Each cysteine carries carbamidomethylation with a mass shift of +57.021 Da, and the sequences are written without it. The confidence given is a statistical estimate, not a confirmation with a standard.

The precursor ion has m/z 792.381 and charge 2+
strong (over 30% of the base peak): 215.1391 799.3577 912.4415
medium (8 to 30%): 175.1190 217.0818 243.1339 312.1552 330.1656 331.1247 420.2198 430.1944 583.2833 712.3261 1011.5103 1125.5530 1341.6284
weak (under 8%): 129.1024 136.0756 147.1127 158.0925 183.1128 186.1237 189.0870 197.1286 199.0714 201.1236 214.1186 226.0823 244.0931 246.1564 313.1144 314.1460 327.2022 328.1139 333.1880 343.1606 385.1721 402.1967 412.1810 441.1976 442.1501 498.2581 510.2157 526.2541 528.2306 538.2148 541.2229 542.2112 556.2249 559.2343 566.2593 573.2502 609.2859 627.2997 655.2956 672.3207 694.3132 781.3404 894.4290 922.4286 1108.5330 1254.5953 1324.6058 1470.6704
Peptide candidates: {"LESENVISEYSSAR": "99%"}
PTMs: none; Elemental formula: C66H106N18O27; Monoisotopic mass: 1582.7475 Da; Share of listed intensity explained: 89%; Observed mass: 1582.747 Da
Fragment annotation:
- immonium Y, 136.0756
- y_1-NH3, 158.0925
- y_1, 175.1190
- int IS-H2O, 183.1128
- int NV-CO, 186.1237
- int ES-CO, 189.0870
- int ES-H2O, 199.0714
- int IS, 201.1236
- int NV, 214.1186
- a_2, 215.1391
- int ES, 217.0818
- int EN-H2O, 226.0823
- b_2, 243.1339
- int EN, 244.0931
- y_2, 246.1564
- b_3-H2O, 312.1552
- int SEN-H2O, 313.1144
- int NVI, 327.2022
- b_3, 330.1656
- int SEN, 331.1247
- y_3, 333.1880
- int ENV, 343.1606
- y_4, 420.2198
- int SENV, 430.1944
- b_4-H2O, 441.1976
- b_5-NH3, 556.2249
- y_5-NH3, 566.2593
- b_5, 573.2502
- y_5, 583.2833
- b_6-NH3, 655.2956
- b_6, 672.3207
- y_6-H2O, 694.3132
- y_6, 712.3261
- y_7-H2O, 781.3404
- y_7, 799.3577
- y_8-H2O, 894.4290
- y_8, 912.4415
- y_9, 1011.5103
- y_10-NH3, 1108.5330
- y_10, 1125.5530
- y_11, 1254.5953
- y_12-NH3, 1324.6058
- y_12, 1341.6284
- y_13, 1470.6704

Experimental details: Species listed for the study: Spodoptera frugiperda and Trichoplusia ni. Sample conditions: strain: Sf21; material: cells; extract: tryptic peptides, high pH reversed-phase prefractionated; method: MaxQuant Andromeda peak list, HCD FTMS. The digestion used trypsin. Multiply charged fragments may be listed at their singly charged m/z, since the data were charge-deconvoluted.